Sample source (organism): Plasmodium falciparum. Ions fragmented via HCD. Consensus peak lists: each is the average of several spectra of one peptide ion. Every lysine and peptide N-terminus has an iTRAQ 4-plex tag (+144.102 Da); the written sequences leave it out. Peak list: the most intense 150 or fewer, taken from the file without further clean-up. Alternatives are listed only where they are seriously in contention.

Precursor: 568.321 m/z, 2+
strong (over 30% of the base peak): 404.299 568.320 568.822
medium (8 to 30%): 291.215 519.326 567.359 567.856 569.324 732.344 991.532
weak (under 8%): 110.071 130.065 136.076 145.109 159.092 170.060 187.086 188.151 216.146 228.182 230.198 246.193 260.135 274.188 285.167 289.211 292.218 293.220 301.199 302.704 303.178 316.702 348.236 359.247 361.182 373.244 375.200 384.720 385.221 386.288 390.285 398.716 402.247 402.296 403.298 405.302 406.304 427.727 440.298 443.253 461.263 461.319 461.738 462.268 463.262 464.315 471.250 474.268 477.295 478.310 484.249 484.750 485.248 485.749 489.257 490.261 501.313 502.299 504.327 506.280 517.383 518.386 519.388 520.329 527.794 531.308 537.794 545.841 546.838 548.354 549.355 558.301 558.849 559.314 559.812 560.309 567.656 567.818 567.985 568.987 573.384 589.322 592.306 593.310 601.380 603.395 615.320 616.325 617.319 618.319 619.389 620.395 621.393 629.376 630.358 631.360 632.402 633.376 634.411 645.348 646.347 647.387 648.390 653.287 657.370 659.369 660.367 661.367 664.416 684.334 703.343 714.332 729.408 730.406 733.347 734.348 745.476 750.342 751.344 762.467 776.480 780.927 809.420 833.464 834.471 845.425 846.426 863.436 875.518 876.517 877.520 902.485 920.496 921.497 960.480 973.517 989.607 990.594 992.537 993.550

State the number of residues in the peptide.
7 amino acid residues.

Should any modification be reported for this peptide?
The answer is no.

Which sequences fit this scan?
ASWQDLK
Reliability: almost certain

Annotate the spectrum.
568.320 is parent²⁺ | 568.822 is parent²⁺ isotope | 404.299 is y2 | 291.215 is y1 | 732.344 is b5 | 569.324 is parent²⁺ 2nd isotope | 519.326 is y3 | 405.302 is y2 isotope | 920.496 is y6 | 617.319 is b4 | 733.347 is b5 isotope | 559.314 is parent-H2O²⁺ | 145.109 is whole tag | 559.812 is parent-H2O²⁺ isotope | 630.358 is y4-NH3 | 647.387 is y4 | 461.263 is a3 | 292.218 is y1 isotope | 833.464 is y5 | 921.497 is y6 isotope | 629.376 is y4-H2O | 489.257 is b3 | 520.329 is y3 isotope | 216.146 is b1 | 631.360 is y4-NH3 isotope | 560.309 is parent-H2O²⁺ 2nd isotope | 648.390 is y4 isotope | 618.319 is b4 isotope | 471.250 is b3-H2O | 188.151 is a1 | 845.425 is b6 | 834.471 is y5 isotope | 303.178 is b2 | 714.332 is b5-H2O | 589.322 is a4 | 462.268 is a3 isotope | 846.426 is b6 isotope | 406.304 is y2 2nd isotope | 159.092 is immonium W | 734.348 is b5 2nd isotope | 502.299 is y3-NH3 | 274.188 is y1-NH3 | 501.313 is y3-H2O | 293.220 is y1 2nd isotope | 490.261 is b3 isotope | 902.485 is y6-H2O | 386.288 is y2-H2O | 285.167 is b2-H2O

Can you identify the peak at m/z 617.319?
Ion b4 is the peak at m/z 617.319: the first 4 residues (ASWQ), charge 1+.

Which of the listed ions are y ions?
y1, y2, y3, y4, y5 and y6.